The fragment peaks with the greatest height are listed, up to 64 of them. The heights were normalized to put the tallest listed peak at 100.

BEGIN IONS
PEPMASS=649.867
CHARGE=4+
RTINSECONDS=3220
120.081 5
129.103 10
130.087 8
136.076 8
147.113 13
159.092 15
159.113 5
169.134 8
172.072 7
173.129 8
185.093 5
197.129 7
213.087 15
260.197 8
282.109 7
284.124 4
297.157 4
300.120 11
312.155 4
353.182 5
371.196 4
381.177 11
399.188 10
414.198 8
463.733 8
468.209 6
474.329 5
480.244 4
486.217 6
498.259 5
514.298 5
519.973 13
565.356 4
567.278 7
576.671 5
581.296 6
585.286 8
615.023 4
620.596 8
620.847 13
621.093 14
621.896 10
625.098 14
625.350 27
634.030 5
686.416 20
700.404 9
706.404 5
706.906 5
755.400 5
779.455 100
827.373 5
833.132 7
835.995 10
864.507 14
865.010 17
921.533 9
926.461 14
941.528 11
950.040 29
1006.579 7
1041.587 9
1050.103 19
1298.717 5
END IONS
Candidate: VPDSVSLGNGIWELKREEITLLK (prob. 99%)
PTMs: none
Monoisotopic mass: 2595.4272 Da
Intensity explained: 80%
Protein match: Cytoplasmic tyrosine-protein kinase BMX (BMX, P51813)
Position in protein: 399-421
Protein's organism: Homo sapiens
Assigned peaks:
129.103,y1-18
130.087,y1-17
147.113,y1
159.092,immonium W
169.134,a2
172.072,GN internal
185.093,PD-28 internal
197.129,b2
213.087,PD internal
260.197,y2
282.109,PDS-18 internal
300.120,PDS internal
312.155,b3
371.196,a4
381.177,b4-18
399.188,b4
474.329,y4
480.244,b5-18
486.217,PDSVS internal
498.259,b5
519.973,y12^3
565.356,y9^2
567.278,b6-18
576.671,y14^3
585.286,b6
621.896,y10^2
625.098,y22^4
625.350,y22^4 13C
686.416,y11^2
700.404,y18^3
755.400,b8
779.455,y12^2
833.132,y22^3
835.995,y13^2
864.507,y14^2
865.010,y14^2 13C
921.533,y15^2
926.461,b10
941.528,y16-17^2
950.040,y16^2
1006.579,y17^2
1041.587,y18-17^2
1050.103,y18^2
1298.717,p^2

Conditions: Sample organism: Homo sapiens. The sample was digested using trypsin. Precursors were fragmented using HCD.